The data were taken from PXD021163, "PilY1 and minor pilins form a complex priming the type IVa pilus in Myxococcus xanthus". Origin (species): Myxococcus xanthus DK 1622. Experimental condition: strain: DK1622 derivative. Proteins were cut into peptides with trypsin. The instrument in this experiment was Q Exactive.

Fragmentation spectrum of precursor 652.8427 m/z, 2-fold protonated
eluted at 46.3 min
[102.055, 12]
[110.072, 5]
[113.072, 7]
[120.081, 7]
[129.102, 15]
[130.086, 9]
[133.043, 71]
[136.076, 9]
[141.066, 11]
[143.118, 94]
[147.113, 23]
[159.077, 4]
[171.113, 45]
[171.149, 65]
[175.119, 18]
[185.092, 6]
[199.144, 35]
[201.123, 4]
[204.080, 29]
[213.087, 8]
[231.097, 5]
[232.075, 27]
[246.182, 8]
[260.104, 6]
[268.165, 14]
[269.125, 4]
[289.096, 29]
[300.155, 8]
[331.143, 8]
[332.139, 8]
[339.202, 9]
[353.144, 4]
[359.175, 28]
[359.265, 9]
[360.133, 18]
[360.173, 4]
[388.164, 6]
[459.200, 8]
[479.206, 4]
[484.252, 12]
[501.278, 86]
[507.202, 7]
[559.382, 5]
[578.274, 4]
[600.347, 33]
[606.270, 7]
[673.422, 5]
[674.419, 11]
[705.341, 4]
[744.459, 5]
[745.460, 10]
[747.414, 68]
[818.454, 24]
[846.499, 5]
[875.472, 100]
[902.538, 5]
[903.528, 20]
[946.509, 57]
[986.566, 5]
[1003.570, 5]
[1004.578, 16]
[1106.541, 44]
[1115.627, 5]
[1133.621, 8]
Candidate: VVC[Carbamidomethyl]AGAFVPASAR
Estimated probability: 0.99
Modified residues: carbamidomethylation on C3 | Elemental formula: C57H93N17O16S | Bond coverage: 8 of 12 | From protein: Desaturase (MXAN_2696, Q1D8W0) | Measured neutral mass: 1303.671 Da | Order taken from the database: P9-A12
Annotated peaks:
y9	875.472
y5	501.278
C(cam) immonium	133.043
y7	747.414
a2	171.149
y10	946.509
y11	1106.541
b2	199.144
y6	600.347
internal C[Carbamidomethyl]AG	289.096
internal C[Carbamidomethyl]A-CO	204.080
b3	359.175
internal C[Carbamidomethyl]A	232.075
y8	818.454
y1	175.119
internal C[Carbamidomethyl]AGA	360.133
internal VPA	268.165
y5-NH3	484.252
internal AS-H2O	141.066
internal VC[Carbamidomethyl]A	331.143
F immonium	120.081
internal VC[Carbamidomethyl]AG	388.164
b7	705.341
internal AS	159.077
Probable second peptide in the scan: GIETGTANSILVK (2+, m/z 651.87): y1 147.113, b2 171.113, y2 246.182, b3 300.155, y3 359.265, y5 559.382, y6 673.422, y7 744.459